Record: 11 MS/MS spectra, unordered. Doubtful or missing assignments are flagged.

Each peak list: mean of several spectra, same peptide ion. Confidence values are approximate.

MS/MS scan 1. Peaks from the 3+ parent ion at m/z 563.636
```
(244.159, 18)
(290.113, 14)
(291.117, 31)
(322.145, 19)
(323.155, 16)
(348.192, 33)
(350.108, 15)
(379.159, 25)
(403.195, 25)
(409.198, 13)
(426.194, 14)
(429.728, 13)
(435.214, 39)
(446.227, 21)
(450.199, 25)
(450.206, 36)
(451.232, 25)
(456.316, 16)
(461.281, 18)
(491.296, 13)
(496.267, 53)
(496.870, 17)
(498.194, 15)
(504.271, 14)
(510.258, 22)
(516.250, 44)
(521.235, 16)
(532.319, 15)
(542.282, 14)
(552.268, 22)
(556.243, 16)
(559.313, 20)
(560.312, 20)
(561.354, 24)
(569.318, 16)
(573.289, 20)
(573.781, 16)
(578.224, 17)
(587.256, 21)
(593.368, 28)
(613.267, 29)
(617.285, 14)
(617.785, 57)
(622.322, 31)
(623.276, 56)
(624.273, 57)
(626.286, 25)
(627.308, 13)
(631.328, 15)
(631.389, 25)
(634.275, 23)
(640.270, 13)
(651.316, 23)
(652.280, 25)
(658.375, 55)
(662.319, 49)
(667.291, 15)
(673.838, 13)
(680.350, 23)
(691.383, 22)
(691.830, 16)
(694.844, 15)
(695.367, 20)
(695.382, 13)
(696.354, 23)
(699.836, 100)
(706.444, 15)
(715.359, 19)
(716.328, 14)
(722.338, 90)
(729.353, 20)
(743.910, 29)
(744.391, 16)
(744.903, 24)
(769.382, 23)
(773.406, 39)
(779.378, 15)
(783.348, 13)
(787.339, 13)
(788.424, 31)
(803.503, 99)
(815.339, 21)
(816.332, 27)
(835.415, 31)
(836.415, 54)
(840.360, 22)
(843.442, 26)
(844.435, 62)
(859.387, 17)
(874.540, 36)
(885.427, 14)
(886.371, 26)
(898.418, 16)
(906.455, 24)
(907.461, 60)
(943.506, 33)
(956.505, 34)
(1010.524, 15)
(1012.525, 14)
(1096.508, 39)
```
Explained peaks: 244.159 (y2); 456.316 (y4); 496.267 (y13^3); 593.368 (y5); 617.285 (b11^2); 634.275 (b6-H2O); 652.280 (b6); 673.838 (b12^2); 695.382 (y12^2); 706.444 (y6); 743.910 (y13^2); 787.339 (a7); 803.503 (y7); 815.339 (b7); 874.540 (y8); 886.371 (b8); 1096.508 (b10)
Sequence: MAPHSQYAPLHLVPK, 0.99
Calculated mass: 1687.8868 Da; Intensity explained: 18%

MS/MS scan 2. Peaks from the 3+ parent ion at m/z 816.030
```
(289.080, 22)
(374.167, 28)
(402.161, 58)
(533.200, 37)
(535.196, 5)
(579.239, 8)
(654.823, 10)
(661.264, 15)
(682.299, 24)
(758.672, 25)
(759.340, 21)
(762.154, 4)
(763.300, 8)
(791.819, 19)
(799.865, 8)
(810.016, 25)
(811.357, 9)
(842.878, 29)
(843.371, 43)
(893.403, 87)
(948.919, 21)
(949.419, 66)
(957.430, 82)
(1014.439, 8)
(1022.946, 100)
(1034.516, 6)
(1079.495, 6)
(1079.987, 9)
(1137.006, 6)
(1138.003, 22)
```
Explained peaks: 289.080 (b2); 374.167 (a3); 402.161 (b3); 533.200 (b4); 654.823 (y11^2); 661.264 (b5); 682.299 (y18^3); 791.819 (b14^2); 810.016 (parent-H2O^3); 842.878 (y15^2); 843.371 (y15^2 isotope); 893.403 (y16^2); 948.919 (y17-NH3^2); 957.430 (y17^2); 1014.439 (y18-NH3^2); 1022.946 (y18^2); 1034.516 (y9); 1079.495 (y19^2); 1079.987 (y19^2 isotope); 1137.006 (y20^2)
Sequence: (ac)-MDIMQTSDSSHHGIVENSPYR, 0.90
Calculated mass: 2445.0689 Da; Intensity explained: 78%

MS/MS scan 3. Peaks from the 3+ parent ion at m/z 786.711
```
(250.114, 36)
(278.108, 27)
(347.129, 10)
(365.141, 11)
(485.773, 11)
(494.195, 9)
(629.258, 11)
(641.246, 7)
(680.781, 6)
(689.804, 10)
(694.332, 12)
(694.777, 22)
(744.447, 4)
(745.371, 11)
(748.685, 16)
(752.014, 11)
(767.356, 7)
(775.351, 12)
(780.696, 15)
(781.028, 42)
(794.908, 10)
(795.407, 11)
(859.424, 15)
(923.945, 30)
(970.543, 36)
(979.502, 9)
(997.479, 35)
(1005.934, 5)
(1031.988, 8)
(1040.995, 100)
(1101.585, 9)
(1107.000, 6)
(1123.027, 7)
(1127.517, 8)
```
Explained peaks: 250.114 (a2); 278.108 (b2); 347.129 (b3-H2O); 365.141 (b3); 485.773 (y9^2); 494.195 (b4-H2O); 629.258 (b10^2); 641.246 (b5); 694.332 (y18^3); 694.777 (b11^2); 744.447 (y7); 745.371 (y13^2); 748.685 (y19^3); 780.696 (parent-H2O^3); 781.028 (parent-NH3^3); 794.908 (y14^2); 795.407 (y14^2 isotope); 859.424 (y15^2); 923.945 (y16^2); 970.543 (y9); 997.479 (y17^2); 1031.988 (y18-H2O^2); 1040.995 (y18^2); 1101.585 (y10)
Sequence: NYSFEEVNHHMPEQLATIAK, 0.90
Calculated mass: 2357.1110 Da; Intensity explained: 86%

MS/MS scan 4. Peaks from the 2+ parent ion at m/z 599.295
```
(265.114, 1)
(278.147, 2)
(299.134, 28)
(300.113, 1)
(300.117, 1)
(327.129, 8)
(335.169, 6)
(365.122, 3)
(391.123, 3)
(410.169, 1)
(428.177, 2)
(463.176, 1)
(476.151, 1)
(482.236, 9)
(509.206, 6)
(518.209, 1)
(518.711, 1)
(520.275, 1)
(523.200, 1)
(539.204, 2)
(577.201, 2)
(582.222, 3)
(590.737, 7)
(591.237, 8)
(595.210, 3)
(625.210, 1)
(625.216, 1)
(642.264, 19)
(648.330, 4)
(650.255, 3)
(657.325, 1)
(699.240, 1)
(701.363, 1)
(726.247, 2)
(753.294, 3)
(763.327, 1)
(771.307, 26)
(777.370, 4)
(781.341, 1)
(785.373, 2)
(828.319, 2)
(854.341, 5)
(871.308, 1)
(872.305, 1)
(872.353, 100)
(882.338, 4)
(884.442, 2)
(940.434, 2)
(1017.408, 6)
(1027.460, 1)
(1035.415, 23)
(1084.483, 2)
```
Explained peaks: 520.275 (y4); 648.330 (y6); 777.370 (y7); 940.434 (y8); 1027.460 (y9); 1084.483 (y10)
Sequence: LGSYEGAMEIK, 0.90
Calculated mass: 1196.5747 Da; Intensity explained: 4%

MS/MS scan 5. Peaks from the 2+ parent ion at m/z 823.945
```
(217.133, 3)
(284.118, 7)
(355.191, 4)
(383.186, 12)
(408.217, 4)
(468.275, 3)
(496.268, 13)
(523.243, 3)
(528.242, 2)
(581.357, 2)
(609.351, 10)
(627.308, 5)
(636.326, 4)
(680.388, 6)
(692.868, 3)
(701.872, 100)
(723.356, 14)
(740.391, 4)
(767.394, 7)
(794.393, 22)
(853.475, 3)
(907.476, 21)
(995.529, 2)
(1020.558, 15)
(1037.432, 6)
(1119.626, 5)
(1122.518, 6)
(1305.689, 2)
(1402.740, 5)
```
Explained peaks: 217.133 (a2); 284.118 (internal PGE); 383.186 (internal PGEV); 408.217 (y4); 496.268 (internal PGEVI); 523.243 (y5); 528.242 (b5); 609.351 (internal PGEVIL); 627.308 (b6); 636.326 (y6); 692.868 (y14-H2O^2); 701.872 (y14^2); 723.356 (y7); 740.391 (b7); 767.394 (y15^2); 794.393 (y8); 853.475 (b8); 907.476 (y9); 1020.558 (y10); 1119.626 (y11); 1305.689 (y13); 1402.740 (y14)
Sequence: LMPGEVILASLDGFGK, 0.99
Calculated mass: 1645.8749 Da; Intensity explained: 90%

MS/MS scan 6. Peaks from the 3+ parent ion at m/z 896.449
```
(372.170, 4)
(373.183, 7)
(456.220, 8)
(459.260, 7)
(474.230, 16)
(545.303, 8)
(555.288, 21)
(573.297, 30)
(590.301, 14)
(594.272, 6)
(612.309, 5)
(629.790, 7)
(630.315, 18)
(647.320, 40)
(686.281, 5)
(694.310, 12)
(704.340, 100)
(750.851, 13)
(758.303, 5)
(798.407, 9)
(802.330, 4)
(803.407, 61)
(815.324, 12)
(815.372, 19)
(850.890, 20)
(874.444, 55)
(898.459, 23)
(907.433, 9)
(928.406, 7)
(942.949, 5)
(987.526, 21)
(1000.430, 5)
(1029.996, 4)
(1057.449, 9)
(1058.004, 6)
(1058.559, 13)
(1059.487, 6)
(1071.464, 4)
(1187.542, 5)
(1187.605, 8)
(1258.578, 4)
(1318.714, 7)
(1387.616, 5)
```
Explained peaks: 372.170 (internal ELE); 373.183 (b3); 456.220 (b4-H2O); 459.260 (y4); 474.230 (b4); 545.303 (a5); 555.288 (b5-H2O); 573.297 (b5); 590.301 (y5); 612.309 (b6-H2O); 630.315 (b6); 647.320 (y6); 704.340 (y7); 798.407 (b8); 803.407 (y8); 874.444 (y9); 987.526 (y10); 1058.004 (y22^2); 1058.559 (y11); 1059.487 (b10); 1187.542 (b12); 1187.605 (y12); 1258.578 (b13); 1387.616 (b14)
Sequence: LVC(cam)TVGPATC(cam)GAAELEALAVGGMNVAR, 0.99
Calculated mass: 2686.3241 Da; Intensity explained: 73%

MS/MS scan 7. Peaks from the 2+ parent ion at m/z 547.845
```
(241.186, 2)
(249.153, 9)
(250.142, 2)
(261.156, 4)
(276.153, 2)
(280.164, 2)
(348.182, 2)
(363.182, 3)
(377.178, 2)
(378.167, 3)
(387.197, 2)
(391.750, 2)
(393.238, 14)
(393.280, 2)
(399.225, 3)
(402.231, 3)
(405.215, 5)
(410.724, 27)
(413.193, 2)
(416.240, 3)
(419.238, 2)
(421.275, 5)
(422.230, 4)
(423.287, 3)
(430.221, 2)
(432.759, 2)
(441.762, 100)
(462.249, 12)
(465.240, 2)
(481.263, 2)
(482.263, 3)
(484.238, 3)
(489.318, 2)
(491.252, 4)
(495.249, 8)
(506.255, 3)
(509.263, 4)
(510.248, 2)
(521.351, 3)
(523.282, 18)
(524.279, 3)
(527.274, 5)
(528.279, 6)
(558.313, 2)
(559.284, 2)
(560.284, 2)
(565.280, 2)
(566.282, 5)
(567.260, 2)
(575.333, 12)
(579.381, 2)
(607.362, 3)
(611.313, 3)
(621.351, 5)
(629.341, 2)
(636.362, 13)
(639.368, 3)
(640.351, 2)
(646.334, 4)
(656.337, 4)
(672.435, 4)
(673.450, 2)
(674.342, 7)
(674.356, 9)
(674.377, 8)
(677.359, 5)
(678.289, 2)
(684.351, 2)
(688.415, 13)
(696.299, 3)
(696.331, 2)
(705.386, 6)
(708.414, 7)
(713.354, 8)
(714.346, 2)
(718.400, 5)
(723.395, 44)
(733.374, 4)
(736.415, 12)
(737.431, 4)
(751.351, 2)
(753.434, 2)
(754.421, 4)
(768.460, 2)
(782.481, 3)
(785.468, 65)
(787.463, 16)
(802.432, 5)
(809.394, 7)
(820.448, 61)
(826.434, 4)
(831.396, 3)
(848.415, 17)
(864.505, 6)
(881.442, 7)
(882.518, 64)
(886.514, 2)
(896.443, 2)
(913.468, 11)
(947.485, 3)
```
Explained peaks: 276.153 (y2); 363.182 (y3); 393.238 (y7^2); 421.275 (internal PPLI); 423.287 (internal PLIV); 432.759 (y8-H2O^2); 441.762 (y8^2); 462.249 (y4); 558.313 (y5-NH3); 575.333 (y5); 639.368 (internal PLIVSE); 688.415 (y6); 785.468 (y7); 864.505 (y8-H2O); 882.518 (y8)
Sequence: LVPPLIVSEK, 0.99
Calculated mass: 1093.6747 Da; Intensity explained: 39%

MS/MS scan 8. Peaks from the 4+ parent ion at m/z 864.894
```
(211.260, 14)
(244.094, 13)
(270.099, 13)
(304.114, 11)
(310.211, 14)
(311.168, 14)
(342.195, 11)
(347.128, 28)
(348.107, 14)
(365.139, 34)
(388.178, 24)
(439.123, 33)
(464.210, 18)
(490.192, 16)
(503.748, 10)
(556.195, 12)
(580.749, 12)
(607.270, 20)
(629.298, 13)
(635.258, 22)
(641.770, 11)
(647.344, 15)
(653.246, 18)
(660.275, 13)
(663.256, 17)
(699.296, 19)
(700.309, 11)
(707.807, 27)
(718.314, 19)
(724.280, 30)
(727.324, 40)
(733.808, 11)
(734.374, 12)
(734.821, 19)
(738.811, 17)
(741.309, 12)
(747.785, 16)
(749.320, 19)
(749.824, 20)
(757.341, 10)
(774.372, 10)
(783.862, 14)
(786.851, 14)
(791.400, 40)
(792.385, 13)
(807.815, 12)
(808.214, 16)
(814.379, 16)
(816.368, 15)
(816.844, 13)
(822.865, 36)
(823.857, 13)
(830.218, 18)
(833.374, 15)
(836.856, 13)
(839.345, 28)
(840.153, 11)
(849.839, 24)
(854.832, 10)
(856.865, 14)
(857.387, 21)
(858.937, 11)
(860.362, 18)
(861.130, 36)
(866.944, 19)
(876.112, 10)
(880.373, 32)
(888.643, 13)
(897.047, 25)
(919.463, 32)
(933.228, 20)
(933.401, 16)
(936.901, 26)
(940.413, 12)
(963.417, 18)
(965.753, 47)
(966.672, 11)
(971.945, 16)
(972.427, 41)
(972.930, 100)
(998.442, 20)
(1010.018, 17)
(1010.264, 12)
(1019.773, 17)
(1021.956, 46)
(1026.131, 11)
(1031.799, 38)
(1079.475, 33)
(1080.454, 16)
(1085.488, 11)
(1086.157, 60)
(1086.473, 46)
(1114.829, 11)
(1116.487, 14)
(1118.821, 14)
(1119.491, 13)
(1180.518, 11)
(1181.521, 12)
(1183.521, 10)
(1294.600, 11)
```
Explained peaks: 304.114 (internal SES); 342.195 (internal IDI); 347.128 (b3-H2O); 348.107 (b3-NH3); 365.139 (b3); 464.210 (b4); 635.258 (b12-NH3^2); 699.296 (b13-NH3^2); 707.807 (b13^2); 757.341 (b14^2); 783.862 (b15-H2O^2); 822.865 (y13^2); 860.362 (parent-H2O^4); 880.373 (y14^2); 936.901 (y15^2); 963.417 (y16-H2O^2); 972.427 (y16^2); 998.442 (y26^3); 1021.956 (y17^2); 1114.829 (y29^3); 1116.487 (y9)
Sequence: NSYVVPHSESADQVAIDIDYHHN(deam)MYASHQK, 0.60; NSYVVPHSESADQVAIDIDYHHNMYASHQ(deam)K, 0.25

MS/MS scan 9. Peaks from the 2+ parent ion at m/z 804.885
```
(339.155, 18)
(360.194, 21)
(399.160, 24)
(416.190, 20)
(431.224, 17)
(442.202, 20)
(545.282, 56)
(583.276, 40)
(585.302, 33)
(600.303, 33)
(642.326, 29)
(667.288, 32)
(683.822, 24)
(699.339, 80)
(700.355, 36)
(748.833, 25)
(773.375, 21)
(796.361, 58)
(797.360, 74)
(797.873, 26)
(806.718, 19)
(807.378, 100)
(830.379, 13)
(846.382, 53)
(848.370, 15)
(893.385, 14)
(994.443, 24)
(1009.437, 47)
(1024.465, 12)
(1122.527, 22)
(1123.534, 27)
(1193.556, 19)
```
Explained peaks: 360.194 (y3); 399.160 (b4-NH3); 416.190 (b4); 431.224 (y4); 583.276 (b6-NH3); 585.302 (y6); 600.303 (b6); 642.326 (y7); 699.339 (y8); 796.361 (parent-NH3^2); 846.382 (y9); 893.385 (b8-NH3); 1009.437 (y10); 1024.465 (b10); 1122.527 (y11); 1123.534 (y11 isotope); 1193.556 (y12)
Sequence: LMGNALYM(ox)GGPGAGQR, 0.99
Calculated mass: 1607.7548 Da; Intensity explained: 52%

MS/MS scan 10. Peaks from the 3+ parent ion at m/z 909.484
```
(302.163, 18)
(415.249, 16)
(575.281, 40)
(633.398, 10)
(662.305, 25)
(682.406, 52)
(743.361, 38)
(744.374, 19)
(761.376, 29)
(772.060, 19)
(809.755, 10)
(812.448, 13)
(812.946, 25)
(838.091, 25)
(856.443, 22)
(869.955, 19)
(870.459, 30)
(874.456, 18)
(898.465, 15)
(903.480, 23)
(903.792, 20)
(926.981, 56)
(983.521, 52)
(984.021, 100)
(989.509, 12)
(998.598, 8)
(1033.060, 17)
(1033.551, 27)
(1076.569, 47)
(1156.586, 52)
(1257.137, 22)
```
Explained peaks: 302.163 (b3); 415.249 (b4); 575.281 (b5); 633.398 (y5); 662.305 (b6); 682.406 (y12^2); 743.361 (b7-H2O); 744.374 (b7-H2O isotope); 761.376 (b7); 812.448 (y14^2); 812.946 (y14^2 isotope); 838.091 (y22^3); 856.443 (b8-H2O); 869.955 (y15^2); 870.459 (y15^2 isotope); 874.456 (b8); 903.480 (parent-H2O^3); 903.792 (parent-NH3^3); 926.981 (y16^2); 983.521 (y17^2); 984.021 (y17^2 isotope); 1033.060 (y18^2); 1033.551 (y18^2 isotope); 1076.569 (y19^2); 1156.586 (y20^2)
Sequence: LTSLC(cam)SVLNDMEPIGVLNHVFVLR, 0.90
Calculated mass: 2725.4295 Da; Intensity explained: 90%

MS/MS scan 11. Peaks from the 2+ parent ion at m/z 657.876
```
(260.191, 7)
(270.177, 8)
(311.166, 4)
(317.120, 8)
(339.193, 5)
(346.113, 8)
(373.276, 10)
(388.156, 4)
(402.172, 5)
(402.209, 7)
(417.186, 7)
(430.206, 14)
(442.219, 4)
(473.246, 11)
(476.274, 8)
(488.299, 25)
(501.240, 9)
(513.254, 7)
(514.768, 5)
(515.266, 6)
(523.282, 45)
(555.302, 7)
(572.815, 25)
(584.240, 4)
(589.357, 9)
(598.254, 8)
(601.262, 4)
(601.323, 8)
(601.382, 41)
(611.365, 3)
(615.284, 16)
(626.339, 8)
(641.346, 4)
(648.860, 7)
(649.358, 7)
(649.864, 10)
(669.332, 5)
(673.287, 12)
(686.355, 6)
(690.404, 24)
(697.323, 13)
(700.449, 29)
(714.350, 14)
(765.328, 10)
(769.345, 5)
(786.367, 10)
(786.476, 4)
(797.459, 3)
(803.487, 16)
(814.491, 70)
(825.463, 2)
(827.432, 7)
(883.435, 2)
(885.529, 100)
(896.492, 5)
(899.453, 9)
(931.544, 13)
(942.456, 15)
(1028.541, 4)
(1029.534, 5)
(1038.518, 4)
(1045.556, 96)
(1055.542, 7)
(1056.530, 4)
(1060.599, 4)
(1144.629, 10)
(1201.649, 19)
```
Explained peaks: 260.191 (y2); 270.177 (b3); 317.120 (internal GVC(cam)); 346.113 (internal C(cam)AN); 373.276 (y3); 388.156 (internal GVC(cam)A); 402.209 (a4); 430.206 (b4); 442.219 (internal NVLD); 473.246 (a5); 488.299 (y4); 501.240 (b5); 514.768 (y9-NH3^2); 523.282 (y9^2); 572.815 (y10^2); 598.254 (b6-NH3); 601.323 (y11^2); 601.382 (y5); 615.284 (b6); 648.860 (parent-H2O^2); 649.358 (parent-NH3^2); 649.864 (parent-NH3^2 isotope); 686.355 (a7); 697.323 (b7-NH3); 700.449 (y6); 714.350 (b7); 797.459 (y7-NH3); 814.491 (y7); 827.432 (b8); 885.529 (y8); 942.456 (b9); 1038.518 (b10-NH3); 1045.556 (y9); 1055.542 (b10); 1056.530 (b10 isotope); 1144.629 (y10); 1201.649 (y11)
Sequence: LGVC(cam)ANVLDLIK, 0.99
Calculated mass: 1313.7377 Da; Intensity explained: 76%

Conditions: The biological source of the sample is Zea mays. Fragmentation was done with CID.